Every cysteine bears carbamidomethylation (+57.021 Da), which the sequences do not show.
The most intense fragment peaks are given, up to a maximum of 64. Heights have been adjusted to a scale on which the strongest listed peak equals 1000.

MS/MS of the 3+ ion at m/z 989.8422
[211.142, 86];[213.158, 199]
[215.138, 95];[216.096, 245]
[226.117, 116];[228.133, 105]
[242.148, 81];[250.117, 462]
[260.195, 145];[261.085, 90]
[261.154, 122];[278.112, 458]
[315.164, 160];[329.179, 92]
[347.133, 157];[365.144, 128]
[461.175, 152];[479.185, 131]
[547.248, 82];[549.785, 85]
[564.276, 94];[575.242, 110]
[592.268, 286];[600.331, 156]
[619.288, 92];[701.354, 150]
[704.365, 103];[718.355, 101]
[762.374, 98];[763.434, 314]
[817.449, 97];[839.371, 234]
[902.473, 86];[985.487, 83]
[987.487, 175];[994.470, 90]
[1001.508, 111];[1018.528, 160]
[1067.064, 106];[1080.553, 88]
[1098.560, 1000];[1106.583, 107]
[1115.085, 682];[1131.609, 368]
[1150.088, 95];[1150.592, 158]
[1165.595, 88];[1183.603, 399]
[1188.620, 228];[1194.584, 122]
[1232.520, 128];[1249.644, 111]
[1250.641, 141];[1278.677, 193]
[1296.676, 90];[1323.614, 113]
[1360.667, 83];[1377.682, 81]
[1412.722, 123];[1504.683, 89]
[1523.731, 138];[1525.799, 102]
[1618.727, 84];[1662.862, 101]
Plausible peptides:
1. NYSNIFPPSATLHLSNIPPSVVEDDLK - 99%
Modified residues: none; Theoretical neutral mass: 2966.5026 Da; Bond coverage: 13 of 26; Measured neutral mass: 2966.505 Da; Residues the ladder does not order: N1-Y2, P7-L12, S15-I17, P19-V21, E23-D25, L26-K27
Fragment matches: 260.195 [y2]; 619.288 [y5]; 718.355 [y6]; 1001.508 [y9]; 1098.560 [y10]; 549.785 [y10++]; 1412.722 [y13]; 1525.799 [y14]; 1662.862 [y15]; 1115.085 [y21++]; 1188.620 [y22++]; 278.112 [b2]; 365.144 [b3]; 479.185 [b4]; 592.268 [b5]; 1080.553 [y10-H2O]; 261.085 [b2-NH3]; 347.133 [b3-H2O]; 461.175 [b4-H2O]; 575.242 [b5-NH3]; 250.117 [a2]; 564.276 [a5]; 211.142 [IP internal]; 215.138 [TL internal]; 228.133 [NI internal]; 315.164 [SNI internal]

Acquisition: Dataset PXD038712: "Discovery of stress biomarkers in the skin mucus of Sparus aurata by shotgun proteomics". This sample is of Sparus aurata origin. Experimental condition: material: skin mucus; treatment: hypoxia. Protease: trypsin. The instrument in this experiment was Q Exactive.